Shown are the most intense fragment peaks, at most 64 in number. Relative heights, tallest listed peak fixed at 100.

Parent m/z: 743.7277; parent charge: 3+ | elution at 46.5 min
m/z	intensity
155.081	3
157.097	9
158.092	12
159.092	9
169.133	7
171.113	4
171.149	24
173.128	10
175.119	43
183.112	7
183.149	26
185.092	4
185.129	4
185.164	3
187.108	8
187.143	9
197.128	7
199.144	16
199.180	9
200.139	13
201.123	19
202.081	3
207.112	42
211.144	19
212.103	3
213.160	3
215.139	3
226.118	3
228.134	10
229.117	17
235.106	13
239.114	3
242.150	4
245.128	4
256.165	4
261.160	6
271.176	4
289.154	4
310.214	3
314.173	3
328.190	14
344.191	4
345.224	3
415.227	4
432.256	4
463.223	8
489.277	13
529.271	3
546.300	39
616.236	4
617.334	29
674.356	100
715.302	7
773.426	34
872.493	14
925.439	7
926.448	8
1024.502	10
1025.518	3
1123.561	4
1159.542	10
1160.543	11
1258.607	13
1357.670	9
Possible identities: unknown

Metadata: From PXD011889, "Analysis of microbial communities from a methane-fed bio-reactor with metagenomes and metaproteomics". Microbial communities from a methane-fed bioreactor using selenate as the electron acceptor were studied to link community members to methane oxidation and selenate reduction. Metagenomes from biological replicates served as the protein database for metaproteomic detection of expressed proteins. Urea lysis with sonication, reduction/alkylation, two-step trypsin digestion, high-pH reverse-phase fractionation pooled into four fractions; nanoLC (EASY-nLC 1000) C18 gradient, NSI, Q Exactive Plus data-dependent MS/MS (top 20). Sample conditions: organism: bioreactor microbial community (Methylocystis, Pseudoxanthomonas, Meiothermus); treatment: methane with selenate as electron acceptor. Digestion: trypsin. The instrument in this experiment was Q Exactive Plus; ions were fragmented by HCD.